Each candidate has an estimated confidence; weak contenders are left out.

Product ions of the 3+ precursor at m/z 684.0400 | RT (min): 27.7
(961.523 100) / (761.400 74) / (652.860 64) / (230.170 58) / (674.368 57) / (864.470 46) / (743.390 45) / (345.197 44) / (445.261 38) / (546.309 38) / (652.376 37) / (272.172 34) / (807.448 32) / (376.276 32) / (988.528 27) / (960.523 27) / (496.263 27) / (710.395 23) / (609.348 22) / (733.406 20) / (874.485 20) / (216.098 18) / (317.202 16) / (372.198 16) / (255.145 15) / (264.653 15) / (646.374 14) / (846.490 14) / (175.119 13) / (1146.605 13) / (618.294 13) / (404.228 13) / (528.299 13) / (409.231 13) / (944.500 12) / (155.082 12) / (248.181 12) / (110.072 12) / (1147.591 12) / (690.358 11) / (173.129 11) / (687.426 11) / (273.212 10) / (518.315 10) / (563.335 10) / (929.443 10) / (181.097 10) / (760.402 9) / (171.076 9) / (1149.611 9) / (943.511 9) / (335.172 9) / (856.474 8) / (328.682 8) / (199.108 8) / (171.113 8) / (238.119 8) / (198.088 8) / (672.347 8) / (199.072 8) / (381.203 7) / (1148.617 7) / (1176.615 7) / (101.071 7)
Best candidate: (tmt)-SQTQSLNTPGPTLSHPR
Confidence: secure, 99%
Close rivals: none
Mods: a TMT 6/10/11-plex tag on the N-terminus; Formula: C84[13C]4H145N26[15N]O29; Theoretical neutral mass: 2049.0806 Da; Precursor error: +8.6 ppm; Protein's organism: Mus musculus; Neutral mass: 2049.098 Da; Residues whose order the peaks leave open: none
Labelled peaks:
(961.523 100) y9+ / (761.400 74) b5+ / (652.860 64) unassigned / (230.170 58) whole tag / (674.368 57) b4+ / (864.470 46) y8+ / (743.390 45) b5-H2O+ / (345.197 44) unassigned / (445.261 38) b2+ / (546.309 38) b3+ / (652.376 37) unassigned / (272.172 34) y2+ / (807.448 32) y7+ / (376.276 32) unassigned / (988.528 27) b7+ / (960.523 27) unassigned / (496.263 27) y4+ / (710.395 23) y6+ / (609.348 22) y5+ / (733.406 20) a5+ / (874.485 20) b6+ / (216.098 18) internal QS / (317.202 16) b1+ / (372.198 16) unassigned / (255.145 15) y2-NH3+ / (264.653 15) unassigned / (646.374 14) a4+ / (846.490 14) a6+ / (175.119 13) y1+ / (1146.605 13) unassigned / (618.294 13) unassigned / (404.228 13) y7++ / (528.299 13) b3-H2O+ / (409.231 13) y3+ / (944.500 12) y9-NH3+ / (155.082 12) internal PG / (248.181 12) unassigned / (110.072 12) imm(H) / (1147.591 12) unassigned / (690.358 11) unassigned / (173.129 11) unassigned / (687.426 11) unassigned / (273.212 10) unassigned / (518.315 10) a3+ / (563.335 10) unassigned / (929.443 10) unassigned / (181.097 10) internal TP-H2O / (760.402 9) unassigned / (171.076 9) unassigned / (1149.611 9) unassigned / (943.511 9) y9-H2O+ / (335.172 9) unassigned / (856.474 8) b6-H2O+ / (328.682 8) unassigned / (199.108 8) internal TP / (171.113 8) internal TP-CO / (238.119 8) unassigned / (198.088 8) internal QS-H2O / (672.347 8) unassigned / (199.072 8) unassigned / (381.203 7) unassigned / (1148.617 7) unassigned / (1176.615 7) y11+ / (101.071 7) imm(Q)

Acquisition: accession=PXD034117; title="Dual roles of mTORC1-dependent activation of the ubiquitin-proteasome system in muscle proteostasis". The sample comes from Mus musculus. Proteomics of mouse muscle with chronic mTORC1 stimulation through muscle-specific Tsc1 deletion, with or without PKB/Akt stimulation, compared with controls. The study tests how mTORC1 drives ubiquitin-proteasome system stimulation and muscle atrophy. Sample details: material: skeletal muscle. Peptides were produced with trypsin as the protease. For these measurements the instrument was Q Exactive HF.